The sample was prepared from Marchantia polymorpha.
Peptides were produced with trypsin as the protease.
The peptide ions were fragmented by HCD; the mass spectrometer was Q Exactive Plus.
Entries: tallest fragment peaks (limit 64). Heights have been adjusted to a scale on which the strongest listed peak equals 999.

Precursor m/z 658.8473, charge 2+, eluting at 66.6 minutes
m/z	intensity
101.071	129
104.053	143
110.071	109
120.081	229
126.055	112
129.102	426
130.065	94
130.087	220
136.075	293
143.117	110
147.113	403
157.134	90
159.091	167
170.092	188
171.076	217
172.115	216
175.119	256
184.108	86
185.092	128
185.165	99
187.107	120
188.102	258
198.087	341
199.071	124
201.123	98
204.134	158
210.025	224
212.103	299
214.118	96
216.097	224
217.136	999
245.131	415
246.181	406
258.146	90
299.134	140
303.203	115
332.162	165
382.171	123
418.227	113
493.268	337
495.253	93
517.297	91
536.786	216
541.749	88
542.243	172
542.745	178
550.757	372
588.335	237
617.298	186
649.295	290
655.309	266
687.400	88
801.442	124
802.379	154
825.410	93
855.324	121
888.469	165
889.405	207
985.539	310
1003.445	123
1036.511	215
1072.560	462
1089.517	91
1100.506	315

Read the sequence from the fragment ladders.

The precursor m/z of 658.8473 at charge 2+ translates to a neutral mass of 1315.680 Da.

Reading from the C-terminal end, the y series starts at water plus a proton (19.018):
y1 147.113: +128.095 = K
y2 204.134: +57.021 = G
y3 303.203: +99.069 = V
y4 418.227: +115.024 = D
y5 517.297: +99.070 = V
y6 588.335: +71.038 = A
y7 687.400: +99.065 = V
y8 801.442: +114.042 = N
y9 888.469: +87.027 = S
y10 985.539: +97.070 = P
y11 1072.560: +87.021 = S
The last y ion falls 244.13 short of MH+, which corresponds to possibly F + P, or L/I + M (order not shown)

b ions, from the N-terminus, starting at a proton (1.007):
b2 245.131: +244.124 = possibly F + P, or L/I + M (order not shown)
b3 332.162: +87.031 = S

That gives [244.124]SPSNVAVDVGK; these steps do not settle the rest.

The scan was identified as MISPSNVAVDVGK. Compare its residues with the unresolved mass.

MI weighs 244.125, for the gap of 244.124.
Peptide mass: 1315.681 Da (calculated).

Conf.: 0.99
Matched peaks: imm(M) 104.053 | y1-H2O 129.102 | y1-NH3 130.087 | y1 147.113 | y2-NH3 187.107 | y2 204.134 | a2 217.136 | b2 245.131 | internal PSN 299.134 | y3 303.203 | b3 332.162 | y4 418.227 | y10 2+ 493.268 | y5 517.297 | y11 2+ 536.786 | y6 588.335 | y7 687.400 | y8 801.442 | y9 888.469 | y10 985.539 | y11 1072.560